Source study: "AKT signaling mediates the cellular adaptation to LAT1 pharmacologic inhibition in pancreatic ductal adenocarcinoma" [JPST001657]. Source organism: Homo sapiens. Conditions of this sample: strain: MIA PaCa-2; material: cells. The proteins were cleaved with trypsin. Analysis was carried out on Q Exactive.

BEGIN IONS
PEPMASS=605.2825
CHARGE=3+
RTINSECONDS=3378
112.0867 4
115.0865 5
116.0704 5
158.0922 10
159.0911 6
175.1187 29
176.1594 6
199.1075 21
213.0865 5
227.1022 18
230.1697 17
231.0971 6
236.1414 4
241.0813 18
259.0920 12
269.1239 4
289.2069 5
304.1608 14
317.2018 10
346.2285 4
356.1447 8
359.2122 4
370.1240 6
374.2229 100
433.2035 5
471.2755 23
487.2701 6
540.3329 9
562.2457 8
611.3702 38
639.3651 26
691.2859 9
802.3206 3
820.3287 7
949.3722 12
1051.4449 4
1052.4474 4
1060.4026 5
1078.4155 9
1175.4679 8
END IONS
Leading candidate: (+229.16)-SGPPAPEEEEEEER 99%
Molecular formula: C72[13C]4H117N18[15N]O32
Monoisotopic mass: 1812.8217 Da
Precursor error: +2.2 ppm
Explained intensity: 86%
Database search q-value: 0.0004
Protein: Sister chromatid cohesion protein PDS5 homolog B (PDS5B, Q9NTI5)
Stretches of unproven order: P4-A5
What each peak is: {"112.0867": "imm(R-17)", "158.0922": "y1-17", "175.1187": "y1", "199.1075": "int(PE-28)", "227.1022": "int(PE)", "230.1697": "intact tag", "231.0971": "int(EE-28)", "241.0813": "int(EE-18)", "259.0920": "int(EE)", "289.2069": "a1", "304.1608": "y2", "317.2018": "b1", "346.2285": "a2", "356.1447": "int(PEE)", "374.2229": "b2", "433.2035": "y3", "471.2755": "b3", "562.2457": "y4", "611.3702": "a5", "639.3651": "b5", "691.2859": "y5", "802.3206": "y6-18", "820.3287": "y6", "949.3722": "y7", "1060.4026": "y8-18", "1078.4155": "y8", "1175.4679": "y9"}